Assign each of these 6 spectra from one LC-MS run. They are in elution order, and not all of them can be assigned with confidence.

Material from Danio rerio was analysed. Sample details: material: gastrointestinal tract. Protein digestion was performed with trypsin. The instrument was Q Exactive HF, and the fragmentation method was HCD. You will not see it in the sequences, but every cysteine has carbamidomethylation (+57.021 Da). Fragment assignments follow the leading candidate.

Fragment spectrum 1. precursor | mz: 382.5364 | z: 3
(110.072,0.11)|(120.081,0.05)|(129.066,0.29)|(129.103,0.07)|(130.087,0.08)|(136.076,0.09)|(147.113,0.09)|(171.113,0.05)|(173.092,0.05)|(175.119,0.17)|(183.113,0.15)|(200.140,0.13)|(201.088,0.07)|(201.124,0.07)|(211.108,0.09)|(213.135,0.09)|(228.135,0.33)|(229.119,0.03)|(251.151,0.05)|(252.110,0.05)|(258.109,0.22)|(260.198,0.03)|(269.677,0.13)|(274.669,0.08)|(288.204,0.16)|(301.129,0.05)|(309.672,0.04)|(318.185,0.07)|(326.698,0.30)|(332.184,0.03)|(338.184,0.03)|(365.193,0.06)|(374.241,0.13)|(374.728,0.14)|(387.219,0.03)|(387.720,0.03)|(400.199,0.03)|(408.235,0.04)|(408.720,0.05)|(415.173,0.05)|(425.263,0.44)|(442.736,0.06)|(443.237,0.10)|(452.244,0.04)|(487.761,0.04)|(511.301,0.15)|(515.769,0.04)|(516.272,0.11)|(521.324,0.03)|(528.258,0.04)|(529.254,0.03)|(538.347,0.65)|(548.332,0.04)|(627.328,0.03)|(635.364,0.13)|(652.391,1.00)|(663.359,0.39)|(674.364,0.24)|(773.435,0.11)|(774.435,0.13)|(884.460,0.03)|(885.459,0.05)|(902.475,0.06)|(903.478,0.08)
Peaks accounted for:
y1 +R	175.12
y5²⁺	309.67
y6 +R	774.44
y6²⁺	387.72
y7 +E	903.48
y7²⁺	452.24
b7	884.46
b7²⁺	442.74
y7-H2O	885.46
y7-H2O²⁺	443.24
Candidate: ELERREASR
Confidence: 40%
Probably co-isolated: IGAEVYHNLK (3+), giving y1 147.11, b2 171.11, y2 260.20, y3 374.24, y4 511.30, y5 674.36, y6 773.44, y7 902.48

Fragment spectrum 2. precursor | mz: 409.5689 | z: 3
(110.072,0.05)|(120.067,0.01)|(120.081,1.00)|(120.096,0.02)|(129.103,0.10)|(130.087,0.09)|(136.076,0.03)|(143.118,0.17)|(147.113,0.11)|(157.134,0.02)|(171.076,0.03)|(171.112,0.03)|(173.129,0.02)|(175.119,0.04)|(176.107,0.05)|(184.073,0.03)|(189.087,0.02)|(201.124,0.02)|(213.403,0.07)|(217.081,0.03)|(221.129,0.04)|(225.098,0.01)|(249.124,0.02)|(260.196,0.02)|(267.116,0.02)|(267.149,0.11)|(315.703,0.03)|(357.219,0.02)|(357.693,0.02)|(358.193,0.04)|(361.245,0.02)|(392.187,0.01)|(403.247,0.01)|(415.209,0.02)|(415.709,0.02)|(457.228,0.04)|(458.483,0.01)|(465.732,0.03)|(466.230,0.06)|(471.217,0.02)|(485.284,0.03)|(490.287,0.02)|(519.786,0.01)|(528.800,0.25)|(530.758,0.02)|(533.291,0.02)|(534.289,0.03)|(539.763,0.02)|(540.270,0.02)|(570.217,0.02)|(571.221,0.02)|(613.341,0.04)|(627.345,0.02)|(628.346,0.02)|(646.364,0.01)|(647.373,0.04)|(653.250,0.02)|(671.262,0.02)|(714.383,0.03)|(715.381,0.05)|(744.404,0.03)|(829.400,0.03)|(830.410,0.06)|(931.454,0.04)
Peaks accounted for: no assignments
Candidate: none found

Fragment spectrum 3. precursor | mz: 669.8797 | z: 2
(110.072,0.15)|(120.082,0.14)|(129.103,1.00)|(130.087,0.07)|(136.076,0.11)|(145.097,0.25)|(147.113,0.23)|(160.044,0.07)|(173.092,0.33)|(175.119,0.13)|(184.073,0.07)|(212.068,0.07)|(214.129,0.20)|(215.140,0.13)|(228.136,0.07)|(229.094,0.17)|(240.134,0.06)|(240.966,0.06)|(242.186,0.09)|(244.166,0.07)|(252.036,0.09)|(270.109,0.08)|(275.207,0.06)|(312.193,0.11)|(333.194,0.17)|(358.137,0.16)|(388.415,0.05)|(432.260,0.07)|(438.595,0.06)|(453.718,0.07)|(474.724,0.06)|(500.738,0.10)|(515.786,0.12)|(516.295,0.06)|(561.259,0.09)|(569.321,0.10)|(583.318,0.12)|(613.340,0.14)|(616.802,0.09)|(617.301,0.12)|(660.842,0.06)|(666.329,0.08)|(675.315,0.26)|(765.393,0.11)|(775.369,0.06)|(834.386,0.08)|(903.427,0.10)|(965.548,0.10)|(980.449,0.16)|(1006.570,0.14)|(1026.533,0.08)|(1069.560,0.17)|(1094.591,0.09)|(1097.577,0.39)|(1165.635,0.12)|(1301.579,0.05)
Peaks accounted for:
y1 +K	147.11
y2 +W	333.19
y3 +V	432.26
y4 +H	569.32
y8	1026.53
y9 +A	1097.58
y10²⁺ +K	613.34
b2 +LK	242.19
b9	1006.57
y1-H2O	129.10
y1-NH3	130.09
imm(H)	110.07
Candidate: LKADTQIHVWK
Confidence: 98%
Modified residues: none
Intensity explained: 35%
Residues the ladder does not order: D4-I7

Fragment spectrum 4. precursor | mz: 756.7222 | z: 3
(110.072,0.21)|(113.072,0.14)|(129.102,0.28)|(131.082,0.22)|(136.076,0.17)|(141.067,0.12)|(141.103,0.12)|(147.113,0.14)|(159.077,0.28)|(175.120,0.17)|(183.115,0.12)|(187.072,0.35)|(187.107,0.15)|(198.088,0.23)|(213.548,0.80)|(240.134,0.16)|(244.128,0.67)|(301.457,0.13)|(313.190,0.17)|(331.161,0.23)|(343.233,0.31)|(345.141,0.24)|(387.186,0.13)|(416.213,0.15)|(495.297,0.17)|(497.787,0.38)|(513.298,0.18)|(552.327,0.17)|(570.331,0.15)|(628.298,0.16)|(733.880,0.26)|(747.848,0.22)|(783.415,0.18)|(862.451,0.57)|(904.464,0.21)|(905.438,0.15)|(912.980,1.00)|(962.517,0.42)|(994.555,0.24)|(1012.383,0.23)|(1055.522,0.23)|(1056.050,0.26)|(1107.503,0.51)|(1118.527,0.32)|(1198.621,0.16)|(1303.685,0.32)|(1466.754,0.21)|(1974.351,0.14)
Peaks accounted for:
y1 +K	147.11
y3 +PV	343.23
y11	1303.69
y12 +Y	1466.75
y12²⁺	733.88
y13²⁺ +V	783.42
y15²⁺ +GT	862.45
y16²⁺ +T	912.98
y17²⁺ +V	962.52
b2 +GT	159.08
b4 +GE	345.14
y1-H2O	129.10
y16-NH3²⁺	904.46
b2-H2O	141.07
b3-H2O	198.09
a2	131.08
TGEV internal	387.19
imm(Y)	136.08
Candidate: GTGEVTGTVYFNQEGEKKPVK
Confidence: 90%
Modified residues: none
Intensity explained: 42%
Residues the ladder does not order: G1-T2, G3-E4, G7-T8, F11-K18, P19-V20

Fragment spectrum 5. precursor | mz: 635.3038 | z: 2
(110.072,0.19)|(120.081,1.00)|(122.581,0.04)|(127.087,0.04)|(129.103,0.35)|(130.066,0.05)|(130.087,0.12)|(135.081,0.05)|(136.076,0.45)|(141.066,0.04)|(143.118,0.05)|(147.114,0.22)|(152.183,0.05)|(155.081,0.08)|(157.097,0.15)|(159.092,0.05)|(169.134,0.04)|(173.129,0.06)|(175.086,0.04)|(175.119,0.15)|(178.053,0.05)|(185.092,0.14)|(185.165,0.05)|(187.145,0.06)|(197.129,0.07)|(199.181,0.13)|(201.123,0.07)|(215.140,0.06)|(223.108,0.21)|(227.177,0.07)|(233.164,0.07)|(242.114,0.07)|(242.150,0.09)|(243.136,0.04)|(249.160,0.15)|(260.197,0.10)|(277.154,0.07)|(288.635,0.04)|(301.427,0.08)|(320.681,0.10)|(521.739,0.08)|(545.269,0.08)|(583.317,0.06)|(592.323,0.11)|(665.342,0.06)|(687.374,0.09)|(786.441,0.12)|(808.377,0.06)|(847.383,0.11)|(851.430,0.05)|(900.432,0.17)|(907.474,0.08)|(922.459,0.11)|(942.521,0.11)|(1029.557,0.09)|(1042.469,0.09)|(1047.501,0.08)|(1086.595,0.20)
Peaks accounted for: no assignments
Candidate: no reliable match

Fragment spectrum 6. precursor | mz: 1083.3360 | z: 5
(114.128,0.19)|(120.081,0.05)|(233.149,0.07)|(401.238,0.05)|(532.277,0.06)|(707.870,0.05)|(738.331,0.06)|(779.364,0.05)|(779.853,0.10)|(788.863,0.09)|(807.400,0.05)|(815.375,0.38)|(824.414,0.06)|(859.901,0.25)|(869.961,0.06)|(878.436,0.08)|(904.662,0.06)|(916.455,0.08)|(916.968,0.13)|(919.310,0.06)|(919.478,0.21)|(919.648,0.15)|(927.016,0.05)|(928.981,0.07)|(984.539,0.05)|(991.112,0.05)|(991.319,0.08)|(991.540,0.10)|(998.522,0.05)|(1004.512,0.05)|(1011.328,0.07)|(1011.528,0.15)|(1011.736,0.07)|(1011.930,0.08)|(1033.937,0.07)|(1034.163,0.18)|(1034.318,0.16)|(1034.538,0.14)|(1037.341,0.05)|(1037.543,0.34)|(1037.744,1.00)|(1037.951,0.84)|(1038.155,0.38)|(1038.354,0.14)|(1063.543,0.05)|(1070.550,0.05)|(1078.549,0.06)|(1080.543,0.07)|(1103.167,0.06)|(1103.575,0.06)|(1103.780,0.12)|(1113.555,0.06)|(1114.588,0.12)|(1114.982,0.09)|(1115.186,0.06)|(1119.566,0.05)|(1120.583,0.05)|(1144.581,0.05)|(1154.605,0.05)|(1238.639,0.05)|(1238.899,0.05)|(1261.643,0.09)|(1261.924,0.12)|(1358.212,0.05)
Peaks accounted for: no assignments
Candidate: unknown